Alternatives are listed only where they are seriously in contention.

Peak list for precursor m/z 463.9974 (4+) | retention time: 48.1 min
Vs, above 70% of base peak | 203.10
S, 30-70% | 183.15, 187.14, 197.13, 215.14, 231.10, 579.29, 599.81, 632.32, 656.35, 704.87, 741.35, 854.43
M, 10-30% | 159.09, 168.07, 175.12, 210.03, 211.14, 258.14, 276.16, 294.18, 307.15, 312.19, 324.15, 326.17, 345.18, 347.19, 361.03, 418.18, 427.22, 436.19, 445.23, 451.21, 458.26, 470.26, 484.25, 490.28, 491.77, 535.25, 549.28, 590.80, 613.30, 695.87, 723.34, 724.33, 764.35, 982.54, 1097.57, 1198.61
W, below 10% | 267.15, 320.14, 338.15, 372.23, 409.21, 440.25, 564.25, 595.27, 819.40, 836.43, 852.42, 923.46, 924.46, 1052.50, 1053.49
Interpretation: TEITPLTDKIQEHAEK, probability 0.99
PTMs: none; Molecular formula: C80H133N21O29; Theoretical neutral mass: 1851.9578 Da; Precursor error: +1.4 ppm; Explained intensity: 73%; Bond coverage: 12 of 15; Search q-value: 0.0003; Protein: Type-4 ice-structuring protein LS-12 (AFP4, B9EPP5); Neutral mass: 1851.960 Da; Order taken from the database: T1-E2, I3-T4, E15-K16
Assignments: 276.16 y(2); 347.19 y(3); 484.25 y(4); 613.30 y(5); 741.35 y(6); 854.43 y(7); 982.54 y(8); 491.77 y(8)++; 1097.57 y(9); 549.28 y(9)++; 1198.61 y(10); 599.81 y(10)++; 656.35 y(11)++; 704.87 y(12)++; 470.26 y(12)+++; 231.10 b(2); 445.23 b(4); 258.14 y(2)-H2O; 723.34 y(6)-H2O; 724.33 y(6)-NH3; 836.43 y(7)-H2O; 590.80 y(10)-H2O++; 695.87 y(12)-H2O++; 326.17 b(3)-H2O; 427.22 b(4)-H2O; 203.10 a(2); 183.15 int PL-CO; 187.14 int IT-CO; 197.13 int IT-H2O; 211.14 int PL; 215.14 int IT; 294.18 int ITP-H2O; 312.19 int ITP; 320.14 int EHA-H2O; 338.15 int EHA; 345.18 int TDK; 458.26 int LTDK

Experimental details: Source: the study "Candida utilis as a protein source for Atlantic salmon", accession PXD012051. Taxon: Salmo salar. Conditions of this sample: material: blood plasma. The proteins underwent trypsin digestion. Measured on Q Exactive.